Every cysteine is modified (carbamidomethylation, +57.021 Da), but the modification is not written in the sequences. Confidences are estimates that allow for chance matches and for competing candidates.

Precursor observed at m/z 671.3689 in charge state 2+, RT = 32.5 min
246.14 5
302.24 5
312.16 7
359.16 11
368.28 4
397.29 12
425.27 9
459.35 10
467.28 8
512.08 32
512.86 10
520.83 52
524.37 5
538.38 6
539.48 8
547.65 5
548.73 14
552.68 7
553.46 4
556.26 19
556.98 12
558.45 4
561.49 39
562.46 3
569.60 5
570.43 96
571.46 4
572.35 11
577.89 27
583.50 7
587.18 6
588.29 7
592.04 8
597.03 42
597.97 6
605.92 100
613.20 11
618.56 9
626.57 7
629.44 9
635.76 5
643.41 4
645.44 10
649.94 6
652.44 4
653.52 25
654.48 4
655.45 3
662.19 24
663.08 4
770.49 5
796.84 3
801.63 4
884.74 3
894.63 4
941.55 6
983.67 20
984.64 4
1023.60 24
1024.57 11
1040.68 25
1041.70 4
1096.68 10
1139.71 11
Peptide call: NMIGRTPGNVVAL
P(correct): 0.99
Lower-ranked matches: none close
Mods: none
Bonds covered: 6 of 12
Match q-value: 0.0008
Protein: Cell shape-determining protein MreB (mreB, Q01465)
Taxon: Bacillus subtilis
Neutral mass: 1340.723 Da
Termini: one end was not made by the enzyme
Peak annotations:
b12^2	605.92
b11^2	570.43
b10^2	520.83
b12-H2O^2	597.03
b10	1040.68
prec-H2O^2	662.19
b10-NH3	1023.60
y10	983.67
y11^2	548.73
b3	359.16
b10-NH3 13C	1024.57
b5 or y6	572.35
b11	1139.71
a6	645.44
y11	1096.68
b9	941.55
b2	246.14
y3	302.24
y7-NH3	652.44
y10 13C	984.64
b10 13C	1041.70

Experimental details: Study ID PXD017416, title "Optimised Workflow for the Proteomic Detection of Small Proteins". The sample material stems from Bacillus subtilis subsp. subtilis str. 168. Sample conditions: strain: 168 trp+; material: cells (intracellular proteins); extract: Lys-C digest; method: LTQ Orbitrap Elite, CID. Note that fragmentation was by CID. Low-resolution MS/MS; allow 0.5 m/z on fragment masses.